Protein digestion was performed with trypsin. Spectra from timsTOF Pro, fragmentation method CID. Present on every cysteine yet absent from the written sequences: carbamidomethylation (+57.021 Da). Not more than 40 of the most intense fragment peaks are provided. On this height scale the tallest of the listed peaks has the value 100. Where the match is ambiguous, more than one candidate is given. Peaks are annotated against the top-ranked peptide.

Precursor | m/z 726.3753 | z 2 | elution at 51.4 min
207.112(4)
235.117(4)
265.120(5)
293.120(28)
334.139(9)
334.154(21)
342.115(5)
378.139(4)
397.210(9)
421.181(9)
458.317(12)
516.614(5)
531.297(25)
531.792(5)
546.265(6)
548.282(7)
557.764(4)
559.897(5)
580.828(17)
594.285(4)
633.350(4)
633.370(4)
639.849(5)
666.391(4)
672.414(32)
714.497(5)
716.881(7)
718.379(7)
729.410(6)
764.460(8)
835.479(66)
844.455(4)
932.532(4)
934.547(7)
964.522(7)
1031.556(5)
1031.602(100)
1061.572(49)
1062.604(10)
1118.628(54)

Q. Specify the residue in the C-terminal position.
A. Arginine, R.

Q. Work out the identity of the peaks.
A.
458.317  y4
672.414  y6 +DV
835.479  y7 +Y
934.547  y8 +V
1031.602  y9 +P
1118.628  y10 +S
633.350  y11 2+ +F
334.139  b3 +ADF
421.181  b4 +S

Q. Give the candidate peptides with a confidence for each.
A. ADFSPVYDVGLLR
Estimated probability: 0.99

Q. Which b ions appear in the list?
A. b3 and b4.